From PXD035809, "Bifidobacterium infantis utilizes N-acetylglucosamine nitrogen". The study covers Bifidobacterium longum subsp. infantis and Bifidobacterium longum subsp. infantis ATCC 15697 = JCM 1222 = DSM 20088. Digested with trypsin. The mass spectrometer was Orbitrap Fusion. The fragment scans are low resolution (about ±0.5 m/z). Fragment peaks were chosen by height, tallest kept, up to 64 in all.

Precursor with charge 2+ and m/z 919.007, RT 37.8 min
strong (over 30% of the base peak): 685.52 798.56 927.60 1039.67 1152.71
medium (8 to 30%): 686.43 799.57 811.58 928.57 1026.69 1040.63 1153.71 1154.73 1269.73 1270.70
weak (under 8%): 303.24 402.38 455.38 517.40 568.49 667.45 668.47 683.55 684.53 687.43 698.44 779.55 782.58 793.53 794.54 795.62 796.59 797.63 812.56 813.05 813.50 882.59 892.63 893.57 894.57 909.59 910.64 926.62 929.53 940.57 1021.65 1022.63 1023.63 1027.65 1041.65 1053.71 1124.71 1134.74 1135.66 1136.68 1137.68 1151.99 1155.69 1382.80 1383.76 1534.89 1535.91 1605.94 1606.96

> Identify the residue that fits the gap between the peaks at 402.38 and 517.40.
A difference of 115.02 is observed; it matches aspartate (D), residue mass 115.03.

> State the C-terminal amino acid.
Arginine [R].

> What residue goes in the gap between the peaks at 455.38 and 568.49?
Spacing 113.11 -> leucine or isoleucine (L/I), residue mass 113.08.

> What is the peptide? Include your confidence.
VLELLDQVELPADVAGR (99%)

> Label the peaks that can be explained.
y3 303.24; y4 402.38; b4 455.38; y5 517.40; b5 568.49; y7-H2O 667.45; b6 683.55; b6 iso1 684.53; y7 685.52; y7 iso1 686.43; b7-H2O 793.53; b7-NH3 794.54; y8 798.56; y8 iso1 799.57; b7 811.58; b7 iso1 812.56; b8-H2O 892.63; y9-H2O 909.59; y9 927.60; y9 iso1 928.57; b9-H2O 1021.65; y10 1026.69; y10 iso1 1027.65; b9 1039.67; b9 iso1 1040.63; b10-H2O 1134.74; b10-NH3 1135.66; b10 1152.71; b10 iso1 1153.71; y11 1154.73; y11 iso1 1155.69; y12 1269.73; y12 iso1 1270.70; y13 1382.80; y13 iso1 1383.76; b14 1534.89; b14 iso1 1535.91; b15 1605.94

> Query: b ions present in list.
b4, b5, b6, b7, b9, b10, b14 and b15.

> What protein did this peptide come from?
ABC transporter related (Blon_0835, B7GQ57, Bifidobacterium longum), residues 431 to 447.